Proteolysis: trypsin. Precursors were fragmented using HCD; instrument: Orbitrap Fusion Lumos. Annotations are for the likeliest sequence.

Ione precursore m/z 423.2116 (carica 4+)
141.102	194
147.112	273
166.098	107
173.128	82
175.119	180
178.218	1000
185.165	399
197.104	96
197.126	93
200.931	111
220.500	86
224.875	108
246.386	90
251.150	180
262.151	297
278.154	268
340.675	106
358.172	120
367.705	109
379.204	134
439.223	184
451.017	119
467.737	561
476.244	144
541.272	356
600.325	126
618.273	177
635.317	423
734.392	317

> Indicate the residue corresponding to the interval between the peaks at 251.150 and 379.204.
The separation is 128.054, consistent with glutamine (Q) at residue mass 128.059.

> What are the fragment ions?
175.119 [y1], 439.223 [y6++], 467.737 [y7++], 541.272 [y8++], 251.150 [b2], 379.204 [b3], 618.273 [y5-NH3]

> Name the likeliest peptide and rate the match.
IHQETFGK[+114.0429]SGC[+57.0215]RR
Confidence: secure, 99%
Lower-ranked matches: none close

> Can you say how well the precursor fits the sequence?
The calculated m/z equals 423.2114; accordingly, the error equals +0.5 ppm.

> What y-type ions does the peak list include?
y1, y6, y7 and y8.